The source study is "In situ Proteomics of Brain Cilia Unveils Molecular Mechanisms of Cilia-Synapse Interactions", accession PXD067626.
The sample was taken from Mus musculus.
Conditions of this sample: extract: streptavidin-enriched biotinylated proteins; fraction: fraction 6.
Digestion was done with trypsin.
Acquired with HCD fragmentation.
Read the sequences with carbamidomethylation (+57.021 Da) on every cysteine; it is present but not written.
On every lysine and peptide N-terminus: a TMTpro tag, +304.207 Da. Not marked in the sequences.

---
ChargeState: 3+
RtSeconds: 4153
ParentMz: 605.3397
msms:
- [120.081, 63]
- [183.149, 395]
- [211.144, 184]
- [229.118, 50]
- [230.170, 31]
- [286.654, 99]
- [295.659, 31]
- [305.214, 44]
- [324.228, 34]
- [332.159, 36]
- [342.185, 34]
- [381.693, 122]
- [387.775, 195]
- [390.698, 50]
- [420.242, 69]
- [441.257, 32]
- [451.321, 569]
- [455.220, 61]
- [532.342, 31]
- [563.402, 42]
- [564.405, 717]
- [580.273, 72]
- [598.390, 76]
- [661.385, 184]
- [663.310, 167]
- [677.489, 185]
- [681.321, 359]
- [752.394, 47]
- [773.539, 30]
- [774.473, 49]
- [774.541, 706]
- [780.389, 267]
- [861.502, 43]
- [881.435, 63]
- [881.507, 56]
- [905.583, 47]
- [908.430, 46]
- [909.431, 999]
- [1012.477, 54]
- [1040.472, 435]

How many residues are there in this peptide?
10 amino acid residues.

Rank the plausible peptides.
DCTVEMPILK
Est. probability: 99%

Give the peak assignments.
- y1 +K, 451.321
- y2 +L, 564.405
- y3 +I, 677.489
- y4 +P, 774.541
- y4 2+, 387.775
- y5 +M, 905.583
- b1 +D, 420.242
- b2 +C, 580.273
- b3 +T, 681.321
- b4 +V, 780.389
- b5 +E, 909.431
- b6 +M, 1040.472
- b3-H2O, 663.310
- a4, 752.394
- a5, 881.435
- a6, 1012.477
- PI-CO internal, 183.149
- PI internal, 211.144
- VE internal, 229.118
- PIL internal, 324.228
- MPI internal, 342.185
- tag ion, 305.214

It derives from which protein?
C-terminal-binding protein 1 (Ctbp1, O88712), residues 37 to 46; it is shared, with other genes numbering 1.